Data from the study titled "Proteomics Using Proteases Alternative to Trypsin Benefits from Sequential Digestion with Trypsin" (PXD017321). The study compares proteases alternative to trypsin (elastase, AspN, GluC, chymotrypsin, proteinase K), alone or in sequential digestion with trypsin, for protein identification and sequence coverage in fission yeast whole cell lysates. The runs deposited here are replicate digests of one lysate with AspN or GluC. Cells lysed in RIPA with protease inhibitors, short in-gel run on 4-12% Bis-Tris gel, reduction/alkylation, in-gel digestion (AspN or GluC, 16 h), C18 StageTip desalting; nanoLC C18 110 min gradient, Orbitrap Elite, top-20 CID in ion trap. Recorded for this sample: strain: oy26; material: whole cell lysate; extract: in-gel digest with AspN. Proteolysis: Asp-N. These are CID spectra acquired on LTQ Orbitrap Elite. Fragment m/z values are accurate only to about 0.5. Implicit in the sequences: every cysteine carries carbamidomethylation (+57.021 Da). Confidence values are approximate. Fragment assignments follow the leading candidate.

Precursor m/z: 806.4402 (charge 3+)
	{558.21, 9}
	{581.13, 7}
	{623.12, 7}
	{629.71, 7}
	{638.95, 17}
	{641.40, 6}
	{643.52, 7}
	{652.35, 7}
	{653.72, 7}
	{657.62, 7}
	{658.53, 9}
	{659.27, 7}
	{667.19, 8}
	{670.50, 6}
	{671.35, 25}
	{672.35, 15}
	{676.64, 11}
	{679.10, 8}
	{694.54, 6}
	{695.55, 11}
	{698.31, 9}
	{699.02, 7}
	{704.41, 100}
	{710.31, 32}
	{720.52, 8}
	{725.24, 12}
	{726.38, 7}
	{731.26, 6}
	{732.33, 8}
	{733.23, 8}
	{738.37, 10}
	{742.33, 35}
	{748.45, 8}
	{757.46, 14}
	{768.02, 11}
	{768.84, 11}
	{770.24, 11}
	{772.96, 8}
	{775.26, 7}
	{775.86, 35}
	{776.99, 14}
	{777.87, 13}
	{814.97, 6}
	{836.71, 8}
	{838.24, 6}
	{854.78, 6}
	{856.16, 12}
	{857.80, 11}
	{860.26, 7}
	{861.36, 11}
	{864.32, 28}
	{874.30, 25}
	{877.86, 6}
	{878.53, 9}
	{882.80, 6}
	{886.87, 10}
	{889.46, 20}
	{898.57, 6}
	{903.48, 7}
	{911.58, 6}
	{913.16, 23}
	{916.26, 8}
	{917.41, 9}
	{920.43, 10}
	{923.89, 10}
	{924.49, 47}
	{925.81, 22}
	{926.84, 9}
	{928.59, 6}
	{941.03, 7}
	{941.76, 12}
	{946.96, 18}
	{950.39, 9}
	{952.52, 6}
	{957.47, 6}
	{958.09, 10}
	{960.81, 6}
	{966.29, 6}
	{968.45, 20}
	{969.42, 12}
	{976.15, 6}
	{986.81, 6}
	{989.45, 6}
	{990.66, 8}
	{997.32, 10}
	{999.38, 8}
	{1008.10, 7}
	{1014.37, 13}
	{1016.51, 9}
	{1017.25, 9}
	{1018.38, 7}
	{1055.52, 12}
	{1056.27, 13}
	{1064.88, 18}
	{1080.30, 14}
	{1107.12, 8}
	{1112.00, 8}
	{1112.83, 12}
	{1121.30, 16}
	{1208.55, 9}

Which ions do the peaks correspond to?
558.21 b5 | 641.40 y6 | 671.35 b6 | 710.31 b13(2+) or b19(3+) | 738.37 y7-H2O | 874.30 y16(2+) | 968.45 b9 | 969.42 b9 13C | 1014.37 b18(2+) | 1064.88 b19(2+) | 1121.30 b20(2+)

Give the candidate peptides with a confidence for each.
{"DFSAHIPSIPKILELDHLTITG": "almost certain"}

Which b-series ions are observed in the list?
b5, b6, b9, b18, b19 and b20.

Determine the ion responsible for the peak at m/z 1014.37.
m/z 1014.37, ion b18(2+), the first 18 residues (DFSAHIPSIPKILELDHL), charge 2+.

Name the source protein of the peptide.
Probable UTP--glucose-1-phosphate uridylyltransferase (fyu1, P78811), residues 439 to 460.

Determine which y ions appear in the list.
y6 and y16.